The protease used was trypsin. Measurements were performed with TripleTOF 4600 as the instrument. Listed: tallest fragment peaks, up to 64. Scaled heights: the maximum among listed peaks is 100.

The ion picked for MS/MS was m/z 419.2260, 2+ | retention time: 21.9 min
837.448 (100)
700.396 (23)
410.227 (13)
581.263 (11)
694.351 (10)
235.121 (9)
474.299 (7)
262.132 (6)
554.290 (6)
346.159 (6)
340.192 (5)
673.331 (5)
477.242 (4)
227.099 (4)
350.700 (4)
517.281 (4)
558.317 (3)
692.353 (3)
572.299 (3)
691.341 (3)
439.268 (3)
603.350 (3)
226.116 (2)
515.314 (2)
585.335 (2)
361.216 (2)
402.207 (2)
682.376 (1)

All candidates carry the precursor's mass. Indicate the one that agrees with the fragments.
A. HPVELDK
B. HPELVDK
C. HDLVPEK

The answer is B, HPELVDK. b and y ions with a match: 4 for A, 6 for B and 3 for C.

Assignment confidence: secure
Annotation:
235.121: b2
340.192: int PEL
346.159: b3-18
350.700: y6^2
361.216: y3
410.227: precursor-18^2
474.299: y4
477.242: b4
554.290: int PELVD
558.317: b5-18
585.335: y5-18
603.350: y5
673.331: b6-18
682.376: y6-18
691.341: b6
700.396: y6
837.448: precursor